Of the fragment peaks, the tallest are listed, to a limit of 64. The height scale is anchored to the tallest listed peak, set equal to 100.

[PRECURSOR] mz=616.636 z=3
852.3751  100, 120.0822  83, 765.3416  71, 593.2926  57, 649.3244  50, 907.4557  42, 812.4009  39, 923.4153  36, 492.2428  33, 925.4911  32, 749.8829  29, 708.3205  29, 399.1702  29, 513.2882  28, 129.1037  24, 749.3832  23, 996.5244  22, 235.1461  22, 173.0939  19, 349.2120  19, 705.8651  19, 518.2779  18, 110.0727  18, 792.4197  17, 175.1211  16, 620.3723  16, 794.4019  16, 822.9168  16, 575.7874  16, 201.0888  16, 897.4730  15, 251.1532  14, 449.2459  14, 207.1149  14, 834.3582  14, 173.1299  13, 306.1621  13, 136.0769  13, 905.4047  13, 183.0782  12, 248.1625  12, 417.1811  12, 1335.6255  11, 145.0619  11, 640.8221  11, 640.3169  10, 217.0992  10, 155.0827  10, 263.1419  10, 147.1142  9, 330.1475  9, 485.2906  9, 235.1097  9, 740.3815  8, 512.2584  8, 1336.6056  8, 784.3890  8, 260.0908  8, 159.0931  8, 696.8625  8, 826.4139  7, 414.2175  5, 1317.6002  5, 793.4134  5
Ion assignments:
* 175.1211 = y1
* 306.1621 = y2
* 492.2428 = y3
* 593.2926 = y4
* 708.3205 = y5
* 765.3416 = y6
* 852.3751 = y7
* 923.4153 = y8
* 1335.6255 = y12
* 263.1419 = b2
* 513.2882 = b4
* 812.4009 = b7
* 925.4911 = b8
* 996.5244 = b9
* 834.3582 = y7-18
* 905.4047 = y8-18
* 1317.6002 = y12-18
* 235.1461 = a2
* 485.2906 = a4
* 145.0619 = int SG
* 251.1532 = int IH
* 260.0908 = int SGD
* 414.2175 = int YIH
* 110.0727 = imm. H
* 136.0769 = imm. Y
* 159.0931 = imm. W
Peptide: VYIHPDSLASGDTWMR 99%
Modifications: none
Chemical formula: C82H122N22O25S
Calculated monoisotopic mass: 1846.8672 Da
Taxon: Homo sapiens
Precursor neutral mass: 1846.886 Da

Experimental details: Organism of origin: Homo sapiens. Peptides were generated by digestion with trypsin. The method of fragmentation was HCD.